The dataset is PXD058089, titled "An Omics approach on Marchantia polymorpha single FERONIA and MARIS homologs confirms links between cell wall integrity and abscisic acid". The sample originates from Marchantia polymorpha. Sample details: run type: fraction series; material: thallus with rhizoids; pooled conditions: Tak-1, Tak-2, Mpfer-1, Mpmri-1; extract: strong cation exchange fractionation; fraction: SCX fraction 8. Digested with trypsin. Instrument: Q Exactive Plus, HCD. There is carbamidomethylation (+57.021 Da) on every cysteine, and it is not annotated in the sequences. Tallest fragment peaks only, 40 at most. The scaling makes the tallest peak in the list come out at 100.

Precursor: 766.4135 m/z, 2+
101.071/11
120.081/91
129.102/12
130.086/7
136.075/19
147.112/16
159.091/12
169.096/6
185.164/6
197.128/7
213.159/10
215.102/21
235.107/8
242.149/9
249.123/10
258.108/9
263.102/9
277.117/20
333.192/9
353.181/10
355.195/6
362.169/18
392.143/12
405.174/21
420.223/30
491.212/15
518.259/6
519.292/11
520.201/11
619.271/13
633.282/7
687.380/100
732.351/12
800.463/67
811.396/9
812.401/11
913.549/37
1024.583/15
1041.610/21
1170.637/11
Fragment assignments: 147.11 [y1]; 333.19 [y2]; 420.22 [y3]; 519.29 [y4]; 687.38 [y6]; 800.46 [y7]; 913.55 [y8]; 1041.61 [y9]; 1170.64 [y10]; 215.10 [b2]; 362.17 [b3]; 491.21 [b4]; 619.27 [b5]; 732.35 [b6]; 129.10 [y1-H2O]; 130.09 [y1-NH3]; 1024.58 [y9-NH3]; 169.10 [internal-PA]; 235.11 [internal-DF-CO]; 242.15 [internal-QI]; 249.12 [internal-FE-CO]; 258.11 [internal-EQ]; 263.10 [internal-DF]; 277.12 [internal-FE]; 355.20 [internal-PAVS]; 392.14 [internal-DFE]; 405.17 [internal-FEQ]; 518.26 [internal-FEQI]; 520.20 [internal-DFEQ]; 101.07 [imm. Q]; 120.08 [imm. F]; 159.09 [imm. W]
Sequences that fit: {"VDFEQILPAVSWK": 0.99}
Calculated monoisotopic mass: 1530.8082 Da
Precursor error: +2.8 ppm
Bond coverage: 10 of 12
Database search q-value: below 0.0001
Protein: NAD-dependent epimerase/dehydratase domain-containing protein (AXG93_1757s1090, A0A176WNV3)
Organism: Marchantia polymorpha
Precursor neutral mass: 1530.812 Da
Stretches of unproven order: V1-D2, P8-A9